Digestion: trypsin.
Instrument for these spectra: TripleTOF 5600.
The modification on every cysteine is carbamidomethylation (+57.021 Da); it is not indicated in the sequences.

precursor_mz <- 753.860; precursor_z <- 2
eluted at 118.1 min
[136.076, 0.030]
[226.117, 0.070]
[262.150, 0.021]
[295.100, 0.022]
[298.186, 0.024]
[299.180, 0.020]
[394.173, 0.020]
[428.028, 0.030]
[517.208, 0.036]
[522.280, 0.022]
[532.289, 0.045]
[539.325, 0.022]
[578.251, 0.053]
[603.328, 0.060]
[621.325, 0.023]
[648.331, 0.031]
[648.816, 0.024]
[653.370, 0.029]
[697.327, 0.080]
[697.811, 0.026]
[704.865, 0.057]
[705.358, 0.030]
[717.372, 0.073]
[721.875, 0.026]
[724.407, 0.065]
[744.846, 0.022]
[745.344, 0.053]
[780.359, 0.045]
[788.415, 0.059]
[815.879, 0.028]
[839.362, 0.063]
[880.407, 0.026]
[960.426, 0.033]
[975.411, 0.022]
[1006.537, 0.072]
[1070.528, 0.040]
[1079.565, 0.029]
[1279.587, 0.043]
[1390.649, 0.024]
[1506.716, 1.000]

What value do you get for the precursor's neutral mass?
Computed: 1505.705 Da. Method: (m/z − 1.00728) × 2.

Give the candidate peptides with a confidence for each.
IPQNS[Phospho]VANAPM[Oxidation]IR (almost certain)

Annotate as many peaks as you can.
m/z 532.289: y4
m/z 603.328: y5
m/z 621.325: b6-98
m/z 648.331: y12-98^2
m/z 653.370: y6-64
m/z 697.327: y12^2
m/z 704.865: p-98^2
m/z 717.372: y6
m/z 724.407: y7-64
m/z 744.846: p-18^2
m/z 745.344: p-17^2
m/z 788.415: y7
m/z 975.411: b9
m/z 1070.528: y10-98
m/z 1506.716: p